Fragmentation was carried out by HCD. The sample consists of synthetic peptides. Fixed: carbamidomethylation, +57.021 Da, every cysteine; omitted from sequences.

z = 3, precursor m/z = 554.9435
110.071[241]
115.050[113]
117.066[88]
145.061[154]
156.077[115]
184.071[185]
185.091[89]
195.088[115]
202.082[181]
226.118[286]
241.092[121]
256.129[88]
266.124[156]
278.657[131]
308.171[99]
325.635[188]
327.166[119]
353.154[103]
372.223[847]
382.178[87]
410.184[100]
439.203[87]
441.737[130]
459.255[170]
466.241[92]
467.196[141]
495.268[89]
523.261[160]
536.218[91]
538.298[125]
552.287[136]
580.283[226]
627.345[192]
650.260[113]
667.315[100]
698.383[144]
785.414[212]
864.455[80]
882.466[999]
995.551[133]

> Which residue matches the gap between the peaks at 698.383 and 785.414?
Between the peaks lies a gap of 87.031, matching serine (S), for which the residue mass is 87.032.

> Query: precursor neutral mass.
That works out to 1661.809 Da: (m/z − 1.00728) × 3.

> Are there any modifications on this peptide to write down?
No.

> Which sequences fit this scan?
GGSGGSAGHLPSAAPSPQK
Conf.: 99%

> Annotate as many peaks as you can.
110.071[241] [H immonium]
115.050[113] [b2]
117.066[88] [internal GS-CO]
145.061[154] [internal GS]
156.077[115] [?]
184.071[185] [b3-H2O]
185.091[89] [internal PS]
195.088[115] [internal GH]
202.082[181] [b3]
226.118[286] [internal PQ]
241.092[121] [b4-H2O]
256.129[88] [internal PSA]
266.124[156] [internal AGH]
278.657[131] [y5++]
308.171[99] [internal GHL]
325.635[188] [b9-H2O++]
327.166[119] [internal PSAA]
353.154[103] [internal SAGH]
372.223[847] [y3]
382.178[87] [b10-H2O++]
410.184[100] [?]
439.203[87] [?]
441.737[130] [y9++]
459.255[170] [y4]
466.241[92] [?]
467.196[141] [?]
495.268[89] [?]
523.261[160] [?]
536.218[91] [?]
538.298[125] [y5-H2O]
552.287[136] [?]
580.283[226] [?]
627.345[192] [y6]
650.260[113] [b9-H2O]
667.315[100] [?]
698.383[144] [y7]
785.414[212] [y8]
864.455[80] [y9-H2O]
882.466[999] [y9]
995.551[133] [y10]

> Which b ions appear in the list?
b2 and b3.